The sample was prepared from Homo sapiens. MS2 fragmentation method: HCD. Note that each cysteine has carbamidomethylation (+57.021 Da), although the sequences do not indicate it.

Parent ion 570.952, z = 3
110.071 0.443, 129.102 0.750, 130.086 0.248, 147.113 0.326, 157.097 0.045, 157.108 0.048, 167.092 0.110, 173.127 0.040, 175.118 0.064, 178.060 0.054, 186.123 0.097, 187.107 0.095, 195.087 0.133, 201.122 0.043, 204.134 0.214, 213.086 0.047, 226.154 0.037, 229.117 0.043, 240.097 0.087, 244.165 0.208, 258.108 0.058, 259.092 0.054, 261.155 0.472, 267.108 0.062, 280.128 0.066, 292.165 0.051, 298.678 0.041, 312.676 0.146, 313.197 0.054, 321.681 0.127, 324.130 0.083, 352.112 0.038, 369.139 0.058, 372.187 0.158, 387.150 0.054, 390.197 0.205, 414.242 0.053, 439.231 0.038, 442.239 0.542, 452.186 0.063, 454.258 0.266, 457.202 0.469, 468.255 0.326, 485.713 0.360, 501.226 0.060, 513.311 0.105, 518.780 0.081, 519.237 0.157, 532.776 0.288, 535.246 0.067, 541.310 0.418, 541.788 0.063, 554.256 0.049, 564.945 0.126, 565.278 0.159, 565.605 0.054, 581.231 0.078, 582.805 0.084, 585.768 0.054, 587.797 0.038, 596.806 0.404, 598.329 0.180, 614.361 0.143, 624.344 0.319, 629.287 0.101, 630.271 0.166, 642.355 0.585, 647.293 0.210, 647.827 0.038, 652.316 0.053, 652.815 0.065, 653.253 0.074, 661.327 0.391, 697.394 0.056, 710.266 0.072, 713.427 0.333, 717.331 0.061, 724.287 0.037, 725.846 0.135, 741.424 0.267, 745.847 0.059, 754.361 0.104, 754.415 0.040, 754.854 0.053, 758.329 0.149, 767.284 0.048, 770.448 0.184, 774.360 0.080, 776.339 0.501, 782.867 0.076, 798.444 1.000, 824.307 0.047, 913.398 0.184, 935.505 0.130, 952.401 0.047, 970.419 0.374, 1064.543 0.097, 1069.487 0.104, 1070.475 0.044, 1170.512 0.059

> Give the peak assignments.
110.071 (imm(H)), 129.102 (y1-18), 130.086 (y1-17), 147.113 (y1), 157.097 (int. GV), 167.092 (int. GH-28), 173.127 (int. VT-28), 186.123 (y2-18), 187.107 (y2-17), 195.087 (int. GH), 201.122 (int. VT), 204.134 (y2), 229.117 (int. VE), 240.097 (int. EQ-18), 258.108 (int. EQ), 259.092 (int. EE), 261.155 (y3), 267.108 (int. HE), 312.676 (b6-18^2+), 313.197 (b3), 321.681 (b6^2+), 324.130 (int. GHE), 369.139 (int. EQE-18), 372.187 (y4-18), 387.150 (int. EQE), 390.197 (y4), 414.242 (a4), 442.239 (b4), 452.186 (int. GHEQ), 457.202 (y8^2+), 468.255 (b9^2+), 485.713 (y9^2+), 501.226 (y5-18), 513.311 (a5), 519.237 (y5), 532.776 (b10^2+), 535.246 (y10^2+), 541.310 (b5), 564.945 (precursor-18^3+), 565.278 (precursor-17^3+), 585.768 (y11^2+), 587.797 (b11-18^2+), 596.806 (b11^2+), 614.361 (a6), 624.344 (b6-18), 629.287 (y6-18), 630.271 (y6-17), 642.355 (b6), 647.293 (y6), 652.316 (b12-18^2+), 652.815 (b12-17^2+), 661.327 (b12^2+), 713.427 (a7), 717.331 (b13-17^2+), 725.846 (b13^2+), 741.424 (b7), 745.847 (b14-17^2+), 754.361 (b14^2+), 758.329 (y7-18), 770.448 (a8), 774.360 (b15-17^2+), 776.339 (y7), 782.867 (b15^2+), 798.444 (b8), 913.398 (y8), 935.505 (b9), 952.401 (y9-18), 970.419 (y9), 1064.543 (b10), 1069.487 (y10)

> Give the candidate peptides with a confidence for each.
* RGVEVTVGHEQEEGGK - very strong, 99%

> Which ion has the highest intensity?
m/z: 798.444 | Ion: b8 | Description: the first 8 residues (RGVEVTVG), charge 1+

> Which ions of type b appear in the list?
b3, b4, b5, b6, b7, b8, b9, b10, b11, b12, b13, b14 and b15.